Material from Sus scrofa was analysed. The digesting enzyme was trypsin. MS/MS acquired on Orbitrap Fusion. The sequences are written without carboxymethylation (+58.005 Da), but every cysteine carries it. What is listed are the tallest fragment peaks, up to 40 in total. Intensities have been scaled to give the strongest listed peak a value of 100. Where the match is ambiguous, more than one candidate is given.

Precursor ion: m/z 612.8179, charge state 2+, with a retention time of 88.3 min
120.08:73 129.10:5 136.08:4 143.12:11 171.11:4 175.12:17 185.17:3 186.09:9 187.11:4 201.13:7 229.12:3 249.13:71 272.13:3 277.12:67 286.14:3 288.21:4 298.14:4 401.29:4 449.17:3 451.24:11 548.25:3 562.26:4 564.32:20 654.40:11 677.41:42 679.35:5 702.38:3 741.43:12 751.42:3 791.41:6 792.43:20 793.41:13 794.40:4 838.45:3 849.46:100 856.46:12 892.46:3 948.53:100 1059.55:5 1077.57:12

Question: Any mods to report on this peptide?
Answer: Yes - dioxidation on M7.

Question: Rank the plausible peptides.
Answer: FEVGDIM[Dioxidation]LIR, 90%

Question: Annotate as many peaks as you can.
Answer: 120.08 -> F immonium | 175.12 -> y1 | 201.13 -> internal EV-CO | 229.12 -> internal EV | 249.13 -> a2 | 272.13 -> internal VGD | 277.12 -> b2 | 286.14 -> internal EVG | 288.21 -> y2 | 401.29 -> y3 | 449.17 -> internal GDIM[Dioxidation] | 548.25 -> b5 | 564.32 -> y4 | 677.41 -> y5 | 792.43 -> y6 | 849.46 -> y7 | 948.53 -> y8 | 1077.57 -> y9

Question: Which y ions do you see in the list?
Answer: y1, y2, y3, y4, y5, y6, y7, y8 and y9.